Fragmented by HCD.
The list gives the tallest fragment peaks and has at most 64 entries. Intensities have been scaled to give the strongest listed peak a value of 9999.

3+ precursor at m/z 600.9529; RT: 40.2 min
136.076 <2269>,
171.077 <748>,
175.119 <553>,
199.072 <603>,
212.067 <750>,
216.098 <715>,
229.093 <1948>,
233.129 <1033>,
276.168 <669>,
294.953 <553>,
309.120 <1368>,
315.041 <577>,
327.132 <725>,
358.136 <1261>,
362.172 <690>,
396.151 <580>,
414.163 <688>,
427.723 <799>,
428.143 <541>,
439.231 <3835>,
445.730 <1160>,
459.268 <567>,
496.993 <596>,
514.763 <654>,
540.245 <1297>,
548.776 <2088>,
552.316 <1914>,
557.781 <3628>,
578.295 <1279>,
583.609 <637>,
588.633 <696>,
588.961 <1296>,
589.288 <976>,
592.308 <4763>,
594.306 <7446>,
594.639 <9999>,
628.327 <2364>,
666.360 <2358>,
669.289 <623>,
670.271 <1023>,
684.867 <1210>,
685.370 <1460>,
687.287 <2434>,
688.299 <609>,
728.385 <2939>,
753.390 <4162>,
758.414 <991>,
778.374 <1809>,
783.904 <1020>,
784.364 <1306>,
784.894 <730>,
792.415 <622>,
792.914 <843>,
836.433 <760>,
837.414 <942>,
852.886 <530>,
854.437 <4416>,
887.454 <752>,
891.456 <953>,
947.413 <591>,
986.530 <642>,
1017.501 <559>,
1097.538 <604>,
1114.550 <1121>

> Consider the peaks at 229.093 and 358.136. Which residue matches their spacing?
The difference is 129.043, which corresponds to glutamate (E), residue mass 129.043.

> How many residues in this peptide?
It has 15 residues.

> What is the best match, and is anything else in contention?
NNESIEPYTSNIYTR [very strong]

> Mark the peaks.
854.437 y7, 753.390 y6, 439.231 y3, 557.781 y9(2+), 666.360 y5, 136.076 imm(Y), 548.776 y9-H2O(2+), 229.093 b2, 552.316 y4, 778.374 y13-NH3(2+), 540.245 b5-H2O, 358.136 b3, 1114.550 y9, 670.271 b6-NH3, 837.414 y7-NH3, 427.723 y7(2+), 836.433 y7-H2O, 212.067 b2-NH3, 362.172 internal PYT, 276.168 y2, 669.289 b6-H2O, 1097.538 y9-NH3, 947.413 b8, 1017.501 y8, 175.119 y1, 428.143 b4-NH3

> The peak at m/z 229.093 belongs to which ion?
That's b2 at m/z 229.093, in other words the first 2 residues (NN), charge 1+.